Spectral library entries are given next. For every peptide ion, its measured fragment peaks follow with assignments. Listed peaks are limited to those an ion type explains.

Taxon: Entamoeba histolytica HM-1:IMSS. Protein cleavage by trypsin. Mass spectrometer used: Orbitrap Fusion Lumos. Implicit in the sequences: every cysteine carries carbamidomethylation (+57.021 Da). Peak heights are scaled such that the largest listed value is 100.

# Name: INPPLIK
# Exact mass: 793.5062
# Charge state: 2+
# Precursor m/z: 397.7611
84.081, 12 imm. K-17
86.096, 100 imm. L/I
87.055, 3 imm. N
129.102, 16 y1-18
130.086, 6 y1-17
147.113, 9 y1
200.139, 7 a2
211.108, 8 b2-17
211.144, 4 int. PL
228.134, 8 b2
260.197, 3 y2
284.197, 8 y5^2
308.196, 5 int. PPL
421.282, 6 int. PPLI
470.334, 11 y4
567.386, 39 y5
681.428, 6 y6
Confidence in the match: very high, 99%

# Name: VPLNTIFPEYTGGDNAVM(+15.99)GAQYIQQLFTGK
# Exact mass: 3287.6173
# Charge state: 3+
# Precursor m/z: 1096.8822
257.125, 18 int. QQ
276.101, 19 int. M(+15.99)GA
305.182, 89 y3
325.188, 34 int. PLN
370.208, 17 int. IQQ
404.160, 21 int. M(+15.99)GAQ
426.235, 24 int. PLNT
452.251, 94 y4
525.303, 27 b5
539.320, 26 int. PLNTI
565.334, 43 y5
610.393, 19 a6
620.378, 24 b6-18
638.388, 62 b6
686.387, 47 int. PLNTIF
693.393, 41 y6
757.462, 17 a7
767.445, 21 b7-18
768.431, 33 b7-17
785.457, 100 b7
804.428, 32 y7-17
821.452, 73 y7
934.536, 52 y8
1011.551, 36 b9
1174.614, 31 b10
1208.635, 17 y10-17
1225.657, 45 y10
1275.662, 19 b11
1296.698, 18 y11
1353.714, 76 y12
1436.751, 36 y13-64
1500.751, 70 y13
1599.820, 17 y14
Confidence in the match: very high, 99%

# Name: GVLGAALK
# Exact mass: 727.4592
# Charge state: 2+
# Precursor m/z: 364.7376
84.081, 13 imm. K-17
86.096, 100 imm. L/I
129.102, 99 a2
130.086, 9 y1-17
143.118, 4 int. LG-28
147.113, 16 y1
157.097, 19 b2
171.113, 3 int. LG
200.103, 10 int. GAA
242.150, 7 int. LGA
260.197, 10 y2
313.187, 14 int. LGAA
331.234, 5 y3
402.272, 5 y4
459.293, 32 y5
572.377, 37 y6
Confidence in the match: very high, 99%